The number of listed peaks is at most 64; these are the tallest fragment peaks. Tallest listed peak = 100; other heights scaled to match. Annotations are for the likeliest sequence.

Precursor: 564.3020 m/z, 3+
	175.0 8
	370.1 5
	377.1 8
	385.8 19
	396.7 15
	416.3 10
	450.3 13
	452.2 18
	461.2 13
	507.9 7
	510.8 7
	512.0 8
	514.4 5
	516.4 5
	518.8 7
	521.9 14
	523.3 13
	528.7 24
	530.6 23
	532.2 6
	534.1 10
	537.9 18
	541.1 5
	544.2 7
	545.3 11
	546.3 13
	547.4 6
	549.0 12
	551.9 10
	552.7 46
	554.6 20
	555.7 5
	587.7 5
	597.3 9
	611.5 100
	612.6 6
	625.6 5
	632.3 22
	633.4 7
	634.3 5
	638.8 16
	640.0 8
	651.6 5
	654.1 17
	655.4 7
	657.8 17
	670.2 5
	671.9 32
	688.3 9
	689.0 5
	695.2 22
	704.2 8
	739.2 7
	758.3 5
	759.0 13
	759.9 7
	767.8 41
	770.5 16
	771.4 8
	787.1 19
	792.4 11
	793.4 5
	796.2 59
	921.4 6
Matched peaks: y10^2+ = 638.8, y11^2+ +L = 695.2, b4 = 416.3, b10^2+ = 552.7, y6-17 = 770.5, b2 or y1 = 175.0, y12^2+ or b13^2+ = 759.0, y6-17 13C = 771.4
Rank 1: SSKLC[+57.0215]TQVQAVEK[+57.0215]R, 20% or SSKLC[+57.0215]TQVQAVE[+57.0215]KR, 15% or LSNLQVHEKTHAEGK, 10%
Precursor neutral mass: 1689.884 Da

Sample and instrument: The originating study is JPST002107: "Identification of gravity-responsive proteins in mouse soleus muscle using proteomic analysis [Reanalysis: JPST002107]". organism=Mus musculus. Experimental condition: strain: C57BL/6J; material: soleus muscle; treatment: hypergravity. Proteins were subjected to digestion with trypsin. Instrument | LTQ Orbitrap Elite. Fragment tolerance: 0.5 m/z.